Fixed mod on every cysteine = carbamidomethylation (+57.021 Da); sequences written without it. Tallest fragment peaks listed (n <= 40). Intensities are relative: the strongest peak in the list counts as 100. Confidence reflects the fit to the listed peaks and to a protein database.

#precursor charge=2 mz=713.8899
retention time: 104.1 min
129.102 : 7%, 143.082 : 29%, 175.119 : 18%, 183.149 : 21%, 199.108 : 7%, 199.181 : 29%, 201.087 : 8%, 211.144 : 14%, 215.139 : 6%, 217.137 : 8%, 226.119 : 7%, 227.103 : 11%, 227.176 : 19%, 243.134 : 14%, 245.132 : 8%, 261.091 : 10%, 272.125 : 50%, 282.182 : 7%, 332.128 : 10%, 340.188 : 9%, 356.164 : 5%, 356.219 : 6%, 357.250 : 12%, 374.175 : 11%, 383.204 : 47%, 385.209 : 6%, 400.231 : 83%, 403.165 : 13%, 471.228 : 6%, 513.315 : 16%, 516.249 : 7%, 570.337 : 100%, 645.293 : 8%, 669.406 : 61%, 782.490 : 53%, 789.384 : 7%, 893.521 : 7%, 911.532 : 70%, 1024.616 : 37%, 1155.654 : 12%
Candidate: AAEMLELVGIPGAR, high
Modified residues: none | Chemical formula: C62H107N17O19S | Theoretical neutral mass: 1425.7650 Da | Matched intensity: 86% | Cleavages seen: 10 of 13 | Protein's organism: Fusobacterium nucleatum | Neutral mass: 1425.765 Da
Ions assigned:
129.102 : 7% "n/a", 143.082 : 29% "b2", 175.119 : 18% "y1", 183.149 : 21% "internal IP-CO", 199.108 : 7% "n/a", 199.181 : 29% "n/a", 201.087 : 8% "internal AE", 211.144 : 14% "internal IP", 215.139 : 6% "internal LE-CO", 217.137 : 8% "internal ML-CO", 226.119 : 7% "internal PGA", 227.103 : 11% "n/a", 227.176 : 19% "n/a", 243.134 : 14% "internal LE", 245.132 : 8% "internal ML", 261.091 : 10% "internal EM", 272.125 : 50% "b3", 282.182 : 7% "n/a", 332.128 : 10% "internal AEM", 340.188 : 9% "n/a", 356.164 : 5% "internal EML-H2O", 356.219 : 6% "internal LEL", 357.250 : 12% "n/a", 374.175 : 11% "internal EML", 383.204 : 47% "y4-NH3", 385.209 : 6% "n/a", 400.231 : 83% "y4", 403.165 : 13% "b4", 471.228 : 6% "n/a", 513.315 : 16% "y5", 516.249 : 7% "b5", 570.337 : 100% "y6", 645.293 : 8% "b6", 669.406 : 61% "y7", 782.490 : 53% "y8", 789.384 : 7% "n/a", 893.521 : 7% "y9-H2O", 911.532 : 70% "y9", 1024.616 : 37% "y10", 1155.654 : 12% "y11"

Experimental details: The sample was prepared from Fusobacterium nucleatum subsp. nucleatum ATCC 23726. Experimental condition: strain: ATCC 23726; material: cells; genome: NZ_CP028109.1. Proteolysis was carried out with trypsin. Recorded with HCD fragmentation (instrument: Orbitrap Fusion).